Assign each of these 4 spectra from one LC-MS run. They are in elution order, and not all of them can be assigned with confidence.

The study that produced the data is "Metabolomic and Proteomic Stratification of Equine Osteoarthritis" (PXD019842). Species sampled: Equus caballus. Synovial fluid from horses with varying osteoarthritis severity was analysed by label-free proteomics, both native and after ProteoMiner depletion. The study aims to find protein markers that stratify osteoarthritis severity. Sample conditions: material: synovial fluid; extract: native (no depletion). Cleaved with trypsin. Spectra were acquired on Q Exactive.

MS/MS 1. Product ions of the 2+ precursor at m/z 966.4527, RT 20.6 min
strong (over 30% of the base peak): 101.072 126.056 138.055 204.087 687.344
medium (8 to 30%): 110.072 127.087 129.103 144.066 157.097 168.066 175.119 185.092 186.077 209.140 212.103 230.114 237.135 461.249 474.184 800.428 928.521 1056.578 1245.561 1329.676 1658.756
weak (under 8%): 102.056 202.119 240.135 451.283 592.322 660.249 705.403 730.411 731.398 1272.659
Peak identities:
* 175.119 = y1
* 461.249 = y4
* 687.344 = y6
* 800.428 = y7
* 928.521 = y8
* 1056.578 = y9
* 1272.659 = y11
* 1329.676 = y12
* 230.114 = b2
* 474.184 = b4
* 660.249 = b6
* 1245.561 = b11
* 212.103 = b2-H2O
* 101.072 = a1
* 202.119 = a2
* 102.056 = imm E
Rank 1: (cam)-ATEDEGSEQKIPEATNR [0.70]; alternatively anything else [0.30]
Neutral mass: 1930.891 Da

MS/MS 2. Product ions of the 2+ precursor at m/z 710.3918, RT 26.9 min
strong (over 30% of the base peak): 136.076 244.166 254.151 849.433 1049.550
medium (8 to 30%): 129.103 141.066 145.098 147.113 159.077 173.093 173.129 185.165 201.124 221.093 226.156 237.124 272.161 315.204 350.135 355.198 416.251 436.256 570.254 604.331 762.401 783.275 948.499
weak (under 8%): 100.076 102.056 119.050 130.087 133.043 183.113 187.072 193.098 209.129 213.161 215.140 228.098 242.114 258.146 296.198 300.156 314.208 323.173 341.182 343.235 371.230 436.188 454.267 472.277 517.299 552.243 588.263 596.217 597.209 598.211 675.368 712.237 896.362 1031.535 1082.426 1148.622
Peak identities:
* 147.113 = y1
* 244.166 = y2
* 315.204 = y3
* 416.251 = y4
* 517.299 = y5
* 604.331 = y6
* 675.368 = y7
* 762.401 = y8
* 849.433 = y9
* 948.499 = y10
* 1049.550 = y11
* 1148.622 = y12
* 159.077 = b2
* 272.161 = b3
* 371.230 = b4
* 472.277 = b5
* 129.103 = y1-H2O
* 130.087 = y1-NH3
* 226.156 = y2-H2O
* 1031.535 = y11-H2O
* 141.066 = b2-H2O
* 254.151 = b3-H2O
* 454.267 = b5-H2O
* 343.235 = a4
* 145.098 = internal TA-CO
* 173.093 = internal TA
* 173.129 = internal VT-CO
* 183.113 = internal VT-H2O
* 185.165 = internal LV-CO
* 201.124 = internal VT
* 213.161 = internal LV
* 215.140 = internal TL
* 296.198 = internal TLV-H2O
* 314.208 = internal TLV
Rank 1: GTLVTVSSASTTAPK [0.99]
Precursor mass error: +5.2 ppm
From protein: Immunoglobulin heavy constant mu (IGHM, A0A5F5PLA4)
Neutral mass: 1418.769 Da
Order not shown by the fragments: G1-T2

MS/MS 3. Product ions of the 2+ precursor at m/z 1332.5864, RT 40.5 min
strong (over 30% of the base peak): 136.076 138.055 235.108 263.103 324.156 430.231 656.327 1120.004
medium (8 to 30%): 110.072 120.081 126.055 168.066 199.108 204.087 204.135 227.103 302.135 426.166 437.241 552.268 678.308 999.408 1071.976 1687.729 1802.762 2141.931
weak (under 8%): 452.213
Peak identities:
* 204.135 = y2
* 430.231 = y4
* 656.327 = y6
* 1687.729 = y14
* 1802.762 = y15
* 2141.931 = y18
* 1120.004 = y19^2
* 263.103 = b2
* 426.166 = b3
* 235.108 = a2
* 199.108 = internal PE-CO
* 227.103 = internal PE
* 324.156 = internal PPE
* 437.241 = internal PPEI
* 552.268 = internal PPEID
* 110.072 = imm H
* 120.081 = imm F
* 136.076 = imm Y
Rank 1: DFYPPEIDVEWQSNEHPEPEGK, carrying a sodium ion in place of a proton (+21.982 Da) at an undetermined site [0.40]; alternatively anything else [0.60]
Neutral mass: 2663.158 Da

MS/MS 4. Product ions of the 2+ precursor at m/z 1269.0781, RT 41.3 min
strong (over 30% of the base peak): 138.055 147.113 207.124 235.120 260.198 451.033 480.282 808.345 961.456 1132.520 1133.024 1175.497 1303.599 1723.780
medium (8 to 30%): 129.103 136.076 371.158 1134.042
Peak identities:
* 147.113 = y1
* 260.198 = y2
* 480.282 = y4
* 1303.599 = y11
* 1723.780 = y14
* 1132.520 = y20^2
* 371.158 = b4
* 129.103 = y1-H2O
* 207.124 = internal PH-CO
* 235.120 = internal PH
* 136.076 = imm Y
* 1133.024 = y20^2 M+1
Rank 1: TGDPSGEGLPHWPAFDQNEGYLK with a sodium ion in place of a proton (+21.982 Da); the site is not settled [0.40]; alternatively anything else [0.60]
Neutral mass: 2536.142 Da